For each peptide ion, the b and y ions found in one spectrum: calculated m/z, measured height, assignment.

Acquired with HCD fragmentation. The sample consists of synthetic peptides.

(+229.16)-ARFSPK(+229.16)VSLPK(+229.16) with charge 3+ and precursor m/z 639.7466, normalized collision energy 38
237.168;3.0 = y2^2
301.207;9.0 = b1
346.208;2.0 = b4^2
376.276;42.0 = y1
457.308;9.0 = b2
473.328;100.0 = y2
573.363;25.0 = b6^2
586.413;10.0 = y3
604.377;3.0 = b3
613.915;20.0 = y7^2
622.898;38.0 = b7^2
657.431;16.0 = y8^2
666.414;50.0 = b8^2
673.445;21.0 = y4
691.409;5.0 = b4
722.956;30.0 = b9^2
730.966;11.0 = y9^2
771.482;5.0 = b10^2
772.513;10.0 = y5
1444.904;6.0 = b9

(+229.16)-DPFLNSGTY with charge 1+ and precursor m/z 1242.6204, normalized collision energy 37
182.081;1.0 = y1
283.129;2.0 = y2
345.197;100.0 = b1
442.250;21.0 = b2
589.318;56.0 = b3
702.402;21.0 = b4
816.445;20.0 = b5
898.430;2.0 = y8
903.477;5.0 = b6
960.499;5.0 = b7
1061.547;2.0 = b8

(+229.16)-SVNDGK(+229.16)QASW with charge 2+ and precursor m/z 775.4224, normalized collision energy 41
205.097;5.0 = y1
292.129;4.0 = y2
317.202;59.0 = b1
416.271;26.0 = b2
491.225;1.0 = y4
530.314;40.0 = b3
594.343;25.0 = b7^2
629.861;12.0 = b8^2
645.341;100.0 = b4
673.377;8.0 = b9^2
702.362;16.0 = b5
848.483;6.0 = y5
905.504;45.0 = y6
1020.531;6.0 = y7
1059.620;2.0 = b6
1134.574;8.0 = y8
1233.642;3.0 = y9

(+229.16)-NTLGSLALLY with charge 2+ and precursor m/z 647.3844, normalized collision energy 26
182.081;4.0 = y1
295.165;20.0 = y2
408.249;38.0 = y3
558.345;2.0 = b3
615.366;2.0 = b4
702.398;12.0 = b5
815.482;15.0 = b6
886.520;100.0 = b7
999.604;86.0 = b8
1112.688;3.0 = b9

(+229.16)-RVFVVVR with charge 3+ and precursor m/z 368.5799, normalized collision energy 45
175.119;100.0 = y1
193.639;36.0 = b1^2
243.174;9.0 = b2^2
274.187;23.0 = y2
316.708;22.0 = b3^2
366.242;6.0 = b4^2
373.256;36.0 = y3
386.271;8.0 = b1
472.324;17.0 = y4
485.340;2.0 = b2
619.393;11.0 = y5
632.408;12.0 = b3
718.461;5.0 = y6
731.477;4.0 = b4

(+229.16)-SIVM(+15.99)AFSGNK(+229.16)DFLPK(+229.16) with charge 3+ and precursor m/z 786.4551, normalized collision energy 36
317.202;29.0 = b1
376.276;12.0 = y1
430.286;32.0 = b2
473.328;100.0 = y2
529.355;27.0 = b3
586.413;11.0 = y3
603.387;5.0 = y6^2
660.408;3.0 = y7^2
676.390;6.0 = b4
688.919;11.0 = y8^2
732.435;16.0 = y9^2
733.481;27.0 = y4
747.427;5.0 = b5
805.969;12.0 = y10^2
812.942;11.0 = b11^2
841.488;18.0 = y11^2
848.508;10.0 = y5
886.476;7.0 = b12^2
894.496;3.0 = b6
915.005;4.0 = y12^2
943.018;8.0 = b13^2
964.539;4.0 = y13^2
981.528;2.0 = b7
991.545;5.0 = b14^2
1021.081;1.0 = y14^2
1205.766;1.0 = y6
1376.830;1.0 = y8
1463.862;3.0 = y9
1610.931;2.0 = y10
1982.082;2.0 = b14

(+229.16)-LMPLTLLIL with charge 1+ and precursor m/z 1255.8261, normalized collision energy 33
343.254;62.0 = b1
474.295;100.0 = b2
571.348;11.0 = b3
684.432;36.0 = b4
785.479;65.0 = b5
898.563;71.0 = b6
1011.647;75.0 = b7
1124.731;22.0 = b8